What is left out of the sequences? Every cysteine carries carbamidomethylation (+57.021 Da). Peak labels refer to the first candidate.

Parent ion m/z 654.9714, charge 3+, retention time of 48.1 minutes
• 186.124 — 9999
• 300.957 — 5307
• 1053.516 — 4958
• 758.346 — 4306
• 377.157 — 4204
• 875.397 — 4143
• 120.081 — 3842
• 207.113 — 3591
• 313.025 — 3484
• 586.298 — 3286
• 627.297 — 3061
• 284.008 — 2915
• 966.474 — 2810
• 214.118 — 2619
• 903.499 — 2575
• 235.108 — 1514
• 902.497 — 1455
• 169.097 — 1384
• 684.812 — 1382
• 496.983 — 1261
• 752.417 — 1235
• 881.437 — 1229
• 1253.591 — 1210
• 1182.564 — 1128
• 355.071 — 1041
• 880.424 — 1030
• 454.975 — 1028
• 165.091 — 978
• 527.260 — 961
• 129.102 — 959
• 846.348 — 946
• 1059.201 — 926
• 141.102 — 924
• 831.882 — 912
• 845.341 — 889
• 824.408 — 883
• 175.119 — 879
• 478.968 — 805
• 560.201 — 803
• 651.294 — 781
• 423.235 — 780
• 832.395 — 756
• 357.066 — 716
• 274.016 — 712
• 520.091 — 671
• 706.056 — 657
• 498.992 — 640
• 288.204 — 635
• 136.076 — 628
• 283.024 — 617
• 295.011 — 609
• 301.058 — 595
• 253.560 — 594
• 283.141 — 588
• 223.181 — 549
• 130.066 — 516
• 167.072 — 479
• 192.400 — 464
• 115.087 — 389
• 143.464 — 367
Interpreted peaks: {"175.119": "y1 +R", "423.235": "y3 +TF", "586.298": "y4 +Y", "966.474": "y8", "1053.516": "y9 +S", "527.260": "y9^2", "1182.564": "y10 +E", "1253.591": "y11 +A", "627.297": "y11^2", "684.812": "y12^2 +D", "758.346": "y13^2 +F", "831.882": "y14^2 +F", "875.397": "y15^2 +S", "214.118": "b2 +NV", "283.141": "b3-H2O", "186.124": "a2", "207.113": "internal-SF-CO", "235.108": "internal-SF", "120.081": "imm. F", "136.076": "imm. Y"}
Sequence: NVSFFDAESGSHVYTFR
Posterior probability: 99%
Modifications: none
Formula: C89H123N23O28
Calculated mass: 1961.8908 Da
Precursor mass error: +0.8 ppm
Explained intensity: 53%
Precursor neutral mass: 1961.892 Da

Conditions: Sample organism: Homo sapiens. The method of fragmentation was HCD.